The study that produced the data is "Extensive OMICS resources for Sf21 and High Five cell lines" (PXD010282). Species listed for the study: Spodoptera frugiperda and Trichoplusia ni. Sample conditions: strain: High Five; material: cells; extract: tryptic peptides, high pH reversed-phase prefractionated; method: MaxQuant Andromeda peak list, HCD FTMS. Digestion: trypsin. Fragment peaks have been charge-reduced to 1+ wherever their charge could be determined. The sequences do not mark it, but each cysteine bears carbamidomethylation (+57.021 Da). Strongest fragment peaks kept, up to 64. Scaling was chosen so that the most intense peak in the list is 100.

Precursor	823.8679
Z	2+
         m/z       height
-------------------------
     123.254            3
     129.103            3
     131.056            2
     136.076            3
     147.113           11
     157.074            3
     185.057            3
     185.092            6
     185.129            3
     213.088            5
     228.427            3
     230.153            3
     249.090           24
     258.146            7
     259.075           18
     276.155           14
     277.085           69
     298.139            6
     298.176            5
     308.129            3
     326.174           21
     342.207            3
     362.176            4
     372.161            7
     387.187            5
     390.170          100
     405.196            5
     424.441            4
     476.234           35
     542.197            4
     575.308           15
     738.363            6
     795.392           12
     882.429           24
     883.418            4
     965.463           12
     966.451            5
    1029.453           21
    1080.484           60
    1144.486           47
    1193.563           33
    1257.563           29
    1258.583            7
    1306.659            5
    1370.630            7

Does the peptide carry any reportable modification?
The answer is yes: oxidation on M1 and oxidation on M6.

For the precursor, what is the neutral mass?
1645.721 Da, found by subtracting 1.00728 from the m/z and multiplying the difference by 2.

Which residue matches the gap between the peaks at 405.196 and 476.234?
A difference of 71.038 is observed; it matches alanine (A), residue mass 71.037.

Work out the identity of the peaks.
147.113 = y1 +K; 276.155 = y2 +E; 405.196 = y3 +E; 476.234 = y4 +A; 575.308 = y5 +V; 738.363 = y6 +Y; 795.392 = y7 +G; 882.429 = y8 +S; 1029.453 = y9 +M[Oxidation]; 1144.486 = y10 +D; 1257.563 = y11 +I; 1370.630 = y12 +L; 277.085 = b2 +M[Oxidation]E; 390.170 = b3 +L; 129.103 = y1-H2O; 258.146 = y2-H2O; 387.187 = y3-H2O; 965.463 = y9-CH4SO; 1080.484 = y10-CH4SO; 1193.563 = y11-CH4SO; 1306.659 = y12-CH4SO; 213.088 = b2-CH4SO; 259.075 = b2-H2O; 372.161 = b3-H2O; 249.090 = a2; 362.176 = a3; 136.076 = immonium Y

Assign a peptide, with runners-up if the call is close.
M[Oxidation]ELIDM[Oxidation]SGYVAEEK [high]